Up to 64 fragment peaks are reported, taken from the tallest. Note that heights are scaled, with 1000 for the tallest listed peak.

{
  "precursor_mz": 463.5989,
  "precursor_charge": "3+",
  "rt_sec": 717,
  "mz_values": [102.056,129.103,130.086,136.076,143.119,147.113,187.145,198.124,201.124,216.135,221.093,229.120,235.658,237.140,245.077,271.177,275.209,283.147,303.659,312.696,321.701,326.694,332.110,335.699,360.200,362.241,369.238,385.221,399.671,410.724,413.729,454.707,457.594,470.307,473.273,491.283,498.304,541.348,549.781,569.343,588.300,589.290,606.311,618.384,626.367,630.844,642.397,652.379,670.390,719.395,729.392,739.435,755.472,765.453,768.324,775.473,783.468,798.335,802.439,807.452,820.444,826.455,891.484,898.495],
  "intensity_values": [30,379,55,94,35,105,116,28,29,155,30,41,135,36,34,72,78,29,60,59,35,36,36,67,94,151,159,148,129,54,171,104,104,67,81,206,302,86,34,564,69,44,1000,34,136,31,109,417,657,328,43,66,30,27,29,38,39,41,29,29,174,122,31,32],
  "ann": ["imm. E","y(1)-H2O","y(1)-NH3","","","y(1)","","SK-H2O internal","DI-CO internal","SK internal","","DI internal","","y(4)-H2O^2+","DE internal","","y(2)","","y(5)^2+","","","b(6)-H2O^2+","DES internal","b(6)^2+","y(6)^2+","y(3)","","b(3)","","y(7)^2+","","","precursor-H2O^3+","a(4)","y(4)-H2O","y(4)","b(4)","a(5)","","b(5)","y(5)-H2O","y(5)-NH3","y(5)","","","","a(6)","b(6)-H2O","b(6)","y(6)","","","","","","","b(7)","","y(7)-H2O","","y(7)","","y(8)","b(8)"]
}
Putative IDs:
  LRDIATIDESKK, probability 0.99
Calculated monoisotopic mass: 1387.7671 Da
Mass error: +5.6 ppm
Source protein: Methanogenesis marker protein 17 (MMP0656, Q6LZH2)
Measured neutral mass: 1387.775 Da
Residues whose order the peaks leave open: L1-D3

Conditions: Species in the dataset: Nitratidesulfovibrio vulgaris str. Hildenborough and Methanococcus maripaludis S2. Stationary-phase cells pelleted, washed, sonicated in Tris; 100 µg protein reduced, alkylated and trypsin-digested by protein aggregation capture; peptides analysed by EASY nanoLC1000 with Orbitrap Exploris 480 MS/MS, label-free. Recorded for this sample: treatment: monoculture; material: whole cells; medium: CCMA medium, anaerobic, 37 °C; time: stationary phase. Enzymatic digestion was performed using trypsin. Mass spectrometer: Orbitrap Exploris 480. Fragmentation method: HCD.